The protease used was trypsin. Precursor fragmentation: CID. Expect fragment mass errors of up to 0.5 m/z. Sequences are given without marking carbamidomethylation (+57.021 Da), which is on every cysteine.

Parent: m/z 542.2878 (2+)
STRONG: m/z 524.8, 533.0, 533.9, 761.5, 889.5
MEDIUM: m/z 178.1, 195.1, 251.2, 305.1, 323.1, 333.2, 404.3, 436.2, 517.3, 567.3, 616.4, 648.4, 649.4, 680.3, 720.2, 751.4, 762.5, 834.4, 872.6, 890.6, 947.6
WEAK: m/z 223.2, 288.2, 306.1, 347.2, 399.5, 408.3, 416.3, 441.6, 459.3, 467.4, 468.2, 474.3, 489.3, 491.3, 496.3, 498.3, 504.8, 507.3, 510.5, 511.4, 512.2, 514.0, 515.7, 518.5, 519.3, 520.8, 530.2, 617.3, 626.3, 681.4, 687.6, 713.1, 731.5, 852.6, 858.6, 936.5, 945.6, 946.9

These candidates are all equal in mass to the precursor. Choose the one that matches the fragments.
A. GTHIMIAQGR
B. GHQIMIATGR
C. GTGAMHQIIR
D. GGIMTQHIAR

B
Count the b and y ions that match: 2 for A, 14 for B, 3 for C and 2 for D.

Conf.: very high
Peak labels: parent-H2O^2+ 533.0; y8 889.5; y7 761.5; y6 648.4; b2 195.1; b8-H2O 834.4; b4 436.2; b3 323.1; y4 404.3; y5 517.3; b6 680.3; y8 13C 890.6; y7 13C 762.5; b3-H2O 305.1; y3 333.2; y8-NH3 872.6; b5 567.3; b7 751.4; y6 13C 649.4; b6 13C 681.4; y5 13C 518.5; b8 852.6; a4 408.3